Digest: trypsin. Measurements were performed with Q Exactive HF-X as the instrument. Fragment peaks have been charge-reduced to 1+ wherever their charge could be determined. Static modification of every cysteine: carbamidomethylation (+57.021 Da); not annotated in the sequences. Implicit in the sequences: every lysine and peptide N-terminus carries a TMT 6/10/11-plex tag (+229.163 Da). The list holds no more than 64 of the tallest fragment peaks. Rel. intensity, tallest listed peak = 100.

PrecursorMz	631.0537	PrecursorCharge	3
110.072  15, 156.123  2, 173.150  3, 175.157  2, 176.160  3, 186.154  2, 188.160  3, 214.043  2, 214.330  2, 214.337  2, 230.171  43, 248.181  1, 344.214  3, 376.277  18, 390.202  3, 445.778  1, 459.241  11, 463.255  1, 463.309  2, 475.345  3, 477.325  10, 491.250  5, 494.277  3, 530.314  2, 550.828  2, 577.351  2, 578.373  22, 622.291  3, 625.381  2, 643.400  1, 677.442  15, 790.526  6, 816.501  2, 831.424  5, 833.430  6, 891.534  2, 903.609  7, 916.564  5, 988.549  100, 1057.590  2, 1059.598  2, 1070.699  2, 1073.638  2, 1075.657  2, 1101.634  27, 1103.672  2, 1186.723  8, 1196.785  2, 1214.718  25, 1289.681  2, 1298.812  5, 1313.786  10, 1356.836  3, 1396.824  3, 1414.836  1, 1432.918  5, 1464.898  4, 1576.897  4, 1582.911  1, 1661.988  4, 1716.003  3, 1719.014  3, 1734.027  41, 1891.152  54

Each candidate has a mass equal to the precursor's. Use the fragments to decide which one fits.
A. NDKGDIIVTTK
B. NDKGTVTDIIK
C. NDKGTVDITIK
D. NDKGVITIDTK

Result: A, NDKGDIIVTTK. Per candidate, the matched b and y ions number 16 for A, 7 for B, 7 for C and 9 for D.

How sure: 99%
Fragment assignments:
m/z 376.277: y1
m/z 477.325: y2
m/z 578.373: y3
m/z 677.442: y4
m/z 790.526: y5
m/z 903.609: y6
m/z 1075.657: y8
m/z 1432.918: y9
m/z 344.214: b1
m/z 459.241: b2
m/z 816.501: b3
m/z 988.549: b5
m/z 1101.634: b6
m/z 1214.718: b7
m/z 1313.786: b8
m/z 1414.836: b9
m/z 1396.824: b9-H2O
m/z 1073.638: a6
m/z 1186.723: a7
m/z 625.381: parent-NH3+++
m/z 1891.152: parent
m/z 530.314: int(DKG)
m/z 643.400: int(KGDI)
m/z 230.171: whole tag